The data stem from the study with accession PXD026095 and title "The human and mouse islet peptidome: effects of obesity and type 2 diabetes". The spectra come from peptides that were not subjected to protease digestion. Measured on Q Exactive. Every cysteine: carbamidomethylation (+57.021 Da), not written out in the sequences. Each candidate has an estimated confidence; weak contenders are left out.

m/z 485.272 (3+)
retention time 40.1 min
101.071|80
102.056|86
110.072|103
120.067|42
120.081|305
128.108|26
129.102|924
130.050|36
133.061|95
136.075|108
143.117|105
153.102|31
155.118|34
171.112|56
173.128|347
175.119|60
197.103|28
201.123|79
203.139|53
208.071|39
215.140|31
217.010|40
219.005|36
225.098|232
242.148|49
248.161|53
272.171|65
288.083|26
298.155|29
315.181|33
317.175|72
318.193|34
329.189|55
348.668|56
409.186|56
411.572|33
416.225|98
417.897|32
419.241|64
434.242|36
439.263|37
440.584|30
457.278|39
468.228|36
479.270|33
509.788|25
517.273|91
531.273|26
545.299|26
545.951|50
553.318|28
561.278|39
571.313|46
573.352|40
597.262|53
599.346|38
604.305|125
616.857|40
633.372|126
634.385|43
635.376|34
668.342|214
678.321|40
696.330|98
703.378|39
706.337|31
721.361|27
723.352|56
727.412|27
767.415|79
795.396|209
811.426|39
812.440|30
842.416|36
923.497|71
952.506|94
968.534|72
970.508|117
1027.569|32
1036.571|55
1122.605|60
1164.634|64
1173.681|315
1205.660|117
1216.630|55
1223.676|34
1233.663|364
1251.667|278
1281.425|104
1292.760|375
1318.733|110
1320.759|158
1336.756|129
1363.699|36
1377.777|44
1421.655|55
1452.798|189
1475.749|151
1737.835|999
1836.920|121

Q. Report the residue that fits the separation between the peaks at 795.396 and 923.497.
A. For a gap of 128.101, the match is lysine (K), with residue mass 128.095.

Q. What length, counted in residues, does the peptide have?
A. 13 residues.

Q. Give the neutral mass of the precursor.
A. The calculation (m/z − 1.00728) × 3 returns 1452.794 Da.

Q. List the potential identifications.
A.
#1 SHKDEVVKIQSLA (almost certain)

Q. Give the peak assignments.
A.
| m/z | ion |
|---|---|
| 1233.663 | b11-H2O |
| 1251.667 | b11 |
| 225.098 | b2 |
| 795.396 | b7 |
| 110.072 | H immonium |
| 696.330 | b6 |
| 102.056 | E immonium |
| 101.071 | Q immonium |
| 923.497 | b8 |
| 1164.634 | b10 |
| 348.668 | b6++ |
| 1036.571 | b9 |
| 203.139 | y2 |
| 597.262 | b5 |
| 678.321 | b6-H2O |
| 1223.676 | a11 |
| 479.270 | prec-H2O+++ |
| 197.103 | a2 |
| 509.788 | b9-H2O++ |

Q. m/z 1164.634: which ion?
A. That's b10 at m/z 1164.634, in other words the first 10 residues (SHKDEVVKIQ), charge 1+.

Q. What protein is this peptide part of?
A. Ras GTPase-activating-like protein IQGAP1 (IQGAP1, P46940, Homo sapiens), residues 804 to 816 (shared; other genes: 1).